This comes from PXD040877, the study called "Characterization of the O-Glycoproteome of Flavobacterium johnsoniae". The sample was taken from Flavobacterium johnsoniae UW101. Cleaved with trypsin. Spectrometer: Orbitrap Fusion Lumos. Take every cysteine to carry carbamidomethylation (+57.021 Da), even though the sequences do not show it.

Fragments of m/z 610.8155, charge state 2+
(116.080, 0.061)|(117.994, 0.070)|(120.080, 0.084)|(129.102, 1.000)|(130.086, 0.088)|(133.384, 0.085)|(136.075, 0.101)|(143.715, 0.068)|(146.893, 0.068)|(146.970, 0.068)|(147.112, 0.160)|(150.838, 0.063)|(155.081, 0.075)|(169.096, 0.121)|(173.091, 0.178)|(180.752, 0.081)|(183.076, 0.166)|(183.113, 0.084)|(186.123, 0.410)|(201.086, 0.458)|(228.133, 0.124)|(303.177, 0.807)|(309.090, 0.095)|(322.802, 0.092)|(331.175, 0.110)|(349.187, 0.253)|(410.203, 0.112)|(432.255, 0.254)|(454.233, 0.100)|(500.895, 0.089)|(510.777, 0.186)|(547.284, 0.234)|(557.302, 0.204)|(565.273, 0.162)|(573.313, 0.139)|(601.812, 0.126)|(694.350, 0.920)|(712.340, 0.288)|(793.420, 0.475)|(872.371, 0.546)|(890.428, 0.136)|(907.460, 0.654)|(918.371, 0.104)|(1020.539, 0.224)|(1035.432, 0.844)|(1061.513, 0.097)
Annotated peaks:
y1	147.112
y3	432.255
y4	547.284
y5	694.350
y6	793.420
y7	907.460
y7^2+	454.233
y8	1020.539
y8^2+	510.777
b2	201.086
y1-18	129.102
y1-17	130.086
y7-17	890.428
b2-18	183.076
b4-18	410.203
a2	173.091
prec-18^2+	601.812
internal LN	228.133
F immonium	120.080
First choice: EALNVFDREK
Confidence in the match: almost certain
Could also be: -
Modifications: none
Formula: C53H85N15O18
Monoisotopic mass: 1219.6197 Da
Intensity explained: 52%
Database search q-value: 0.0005
Protein match: Candidate beta-glycosyltransferase Glycosyltransferase family 2 (Fjoh_2244, A5FHQ1)
Residues: 138-147
Taxon: Flavobacterium johnsoniae
Neutral mass: 1219.616 Da
Order not fixed by the main ion series: E1-A2, R8-E9
Probable second peptide in the scan: GKYCFFDQR/2 at m/z 610.78, with b2 186.123, y2 303.177, b3 349.187, y4 565.273, y5 712.340, y6 872.371, y7 1035.432